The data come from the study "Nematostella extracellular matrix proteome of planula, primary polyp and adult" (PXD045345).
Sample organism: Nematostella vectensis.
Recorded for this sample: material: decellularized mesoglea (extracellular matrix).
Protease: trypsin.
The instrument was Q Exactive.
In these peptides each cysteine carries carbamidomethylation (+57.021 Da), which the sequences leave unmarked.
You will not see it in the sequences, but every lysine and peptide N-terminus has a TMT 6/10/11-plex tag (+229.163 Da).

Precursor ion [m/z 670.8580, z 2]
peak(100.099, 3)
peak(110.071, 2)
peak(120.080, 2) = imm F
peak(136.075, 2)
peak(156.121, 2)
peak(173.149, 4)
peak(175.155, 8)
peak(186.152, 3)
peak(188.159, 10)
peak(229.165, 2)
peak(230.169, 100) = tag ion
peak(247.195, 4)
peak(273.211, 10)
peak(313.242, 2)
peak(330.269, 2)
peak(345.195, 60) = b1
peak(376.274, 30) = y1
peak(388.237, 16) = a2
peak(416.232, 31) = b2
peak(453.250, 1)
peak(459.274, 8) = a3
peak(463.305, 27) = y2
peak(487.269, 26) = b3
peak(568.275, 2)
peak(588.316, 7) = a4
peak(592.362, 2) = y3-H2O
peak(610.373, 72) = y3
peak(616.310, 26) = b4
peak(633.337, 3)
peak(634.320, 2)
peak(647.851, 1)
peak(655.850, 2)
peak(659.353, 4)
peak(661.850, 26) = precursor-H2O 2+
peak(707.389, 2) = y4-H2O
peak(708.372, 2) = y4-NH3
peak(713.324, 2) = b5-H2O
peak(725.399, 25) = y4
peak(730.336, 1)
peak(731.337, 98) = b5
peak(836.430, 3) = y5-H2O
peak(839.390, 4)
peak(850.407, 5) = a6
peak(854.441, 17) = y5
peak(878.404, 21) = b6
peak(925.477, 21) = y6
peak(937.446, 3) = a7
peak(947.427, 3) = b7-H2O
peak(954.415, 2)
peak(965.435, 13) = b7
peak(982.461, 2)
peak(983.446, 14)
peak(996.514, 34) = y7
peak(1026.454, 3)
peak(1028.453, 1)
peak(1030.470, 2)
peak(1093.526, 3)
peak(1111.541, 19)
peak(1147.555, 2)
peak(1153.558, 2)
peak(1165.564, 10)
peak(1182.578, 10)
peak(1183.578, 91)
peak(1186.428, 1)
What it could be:
- DAAEDFSK (0.99)
Modified residues: only the fixed ones
Formula: C53[13C]8H95N11[15N]2O20
Calculated mass: 1339.7025 Da
Backbone bonds with an ion: 7 of 7
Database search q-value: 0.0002
Organism: Nematostella vectensis
Neutral mass: 1339.701 Da
Order not shown by the fragments: none